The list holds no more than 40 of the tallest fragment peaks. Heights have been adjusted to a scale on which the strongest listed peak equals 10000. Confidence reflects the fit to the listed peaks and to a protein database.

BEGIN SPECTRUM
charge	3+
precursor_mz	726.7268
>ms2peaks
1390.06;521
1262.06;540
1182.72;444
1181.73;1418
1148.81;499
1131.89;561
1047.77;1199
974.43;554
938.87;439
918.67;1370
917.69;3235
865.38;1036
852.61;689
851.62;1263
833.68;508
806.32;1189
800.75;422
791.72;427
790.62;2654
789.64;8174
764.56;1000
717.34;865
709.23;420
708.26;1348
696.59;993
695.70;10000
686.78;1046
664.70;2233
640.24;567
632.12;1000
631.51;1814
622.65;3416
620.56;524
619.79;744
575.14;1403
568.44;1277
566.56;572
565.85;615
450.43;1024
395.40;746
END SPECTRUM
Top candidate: DRPAQPVSPVTIQPLEFAGR [high, 99%]
Calculated monoisotopic mass: 2177.1593 Da
Mass error: -0.3 ppm
Explained intensity: 84%
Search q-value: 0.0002
Stretches of unproven order: D1-Q5, P6-V7, P9-V10, P14-L15, G19-R20
Fragment ions: 395.40 (y7^2+), 450.43 (y4), 568.44 (b5), 575.14 (b11^2+), 622.65 (b12-18^2+), 631.51 (b12^2+), 664.70 (y12^2+), 686.78 (b13-18^2+), 695.70 (b13^2+), 708.26 (y13^2+), 764.56 (b7), 789.64 (y7), 790.62 (y7 isotope), 800.75 (b15^2+), 806.32 (y15^2+), 833.68 (b8-18), 851.62 (b8), 852.61 (b8 isotope), 865.38 (b16^2+), 917.69 (y8), 918.67 (y8 isotope), 938.87 (b17^2+), 974.43 (b18^2+), 1047.77 (b10), 1148.81 (b11), 1390.06 (b13)

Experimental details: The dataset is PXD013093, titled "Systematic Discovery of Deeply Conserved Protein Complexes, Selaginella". The sample was obtained from Selaginella moellendorffii. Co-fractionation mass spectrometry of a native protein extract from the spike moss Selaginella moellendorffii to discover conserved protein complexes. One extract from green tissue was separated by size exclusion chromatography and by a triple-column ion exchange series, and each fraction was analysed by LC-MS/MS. Recorded for this sample: run type: fraction series; material: green tissue; extract: native protein extract, size exclusion chromatography; fraction: SEC fraction 23. Protein digestion was performed with trypsin. Spectra were acquired on Orbitrap Fusion Lumos. Low-resolution MS/MS; allow 0.5 m/z on fragment masses.